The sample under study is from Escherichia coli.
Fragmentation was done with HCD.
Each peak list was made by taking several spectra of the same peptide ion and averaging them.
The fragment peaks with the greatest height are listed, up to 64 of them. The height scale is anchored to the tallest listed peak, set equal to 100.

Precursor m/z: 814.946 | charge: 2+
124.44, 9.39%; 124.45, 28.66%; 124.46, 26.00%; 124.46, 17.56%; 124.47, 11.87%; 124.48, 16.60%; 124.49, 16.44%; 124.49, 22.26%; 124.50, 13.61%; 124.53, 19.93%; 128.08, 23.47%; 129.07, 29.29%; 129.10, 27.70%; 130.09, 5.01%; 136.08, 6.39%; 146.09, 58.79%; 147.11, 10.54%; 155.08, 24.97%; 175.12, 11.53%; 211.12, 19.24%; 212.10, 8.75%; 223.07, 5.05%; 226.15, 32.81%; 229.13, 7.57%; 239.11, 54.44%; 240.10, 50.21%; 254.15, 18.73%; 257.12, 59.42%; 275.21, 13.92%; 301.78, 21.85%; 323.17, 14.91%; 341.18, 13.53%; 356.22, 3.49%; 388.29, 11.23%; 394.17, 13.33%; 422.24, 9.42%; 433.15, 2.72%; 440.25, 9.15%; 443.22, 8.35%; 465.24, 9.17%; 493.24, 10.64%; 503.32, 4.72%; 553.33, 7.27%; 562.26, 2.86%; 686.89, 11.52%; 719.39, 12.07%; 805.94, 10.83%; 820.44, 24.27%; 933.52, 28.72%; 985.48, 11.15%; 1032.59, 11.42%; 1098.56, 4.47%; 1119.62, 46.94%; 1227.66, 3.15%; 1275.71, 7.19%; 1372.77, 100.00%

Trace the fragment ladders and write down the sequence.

The precursor has m/z 814.946 and charge 2+, which gives a neutral mass of 1627.877 Da.

Take water plus a proton (19.018) as the start and read the y series from the C-terminus:
y1 147.11: +128.09 = K
y2 275.21: +128.10 = K
y3 388.29: +113.08 = L/I
y4 503.32: +115.03 = D
y6 719.39: +216.07 = a gap, perhaps D + T, or E + S
y7 820.44: +101.05 = T
y8 933.52: +113.08 = L/I
y9 1032.59: +99.07 = V
y10 1119.62: +87.03 = S
y 1275.71: +156.09 = a gap, perhaps R, or G + V
y 1372.77: +97.06 = P
MH+ minus the last y ion: 256.11 = a mass that would fit Q + Q

From these steps alone: <256.11>P<156.09>SVLT<216.07>DLKK. L = Leu or Ile.

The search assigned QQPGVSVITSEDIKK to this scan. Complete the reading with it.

QQ weighs 256.117, for the gap of 256.11.
GV weighs 156.090, for the gap of 156.09.
SE weighs 216.075, for the gap of 216.07.
Whole peptide: calculated 1627.878 Da, measured 1627.877.

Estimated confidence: 99%
Ions assigned: y1 (147.11), y2 (275.21), y3 (388.29), y4 (503.32), y6 (719.39), y7 (820.44), y8 (933.52), y9 (1032.59), y10 (1119.62), y12 (1275.71), y13 (1372.77), y13++ (686.89), b2 (257.12), y1-H2O (129.10), y1-NH3 (130.09), b2-H2O (239.11), b2-NH3 (240.10), b4-NH3 (394.17), b5-NH3 (493.24), a2 (229.13), p-H2O++ (805.94), internal-PG (155.08), internal-PGV (254.15), internal-PGVS (341.18), internal-TSED (433.15), internal-PGVSV (440.25), internal-PGVSVI (553.33)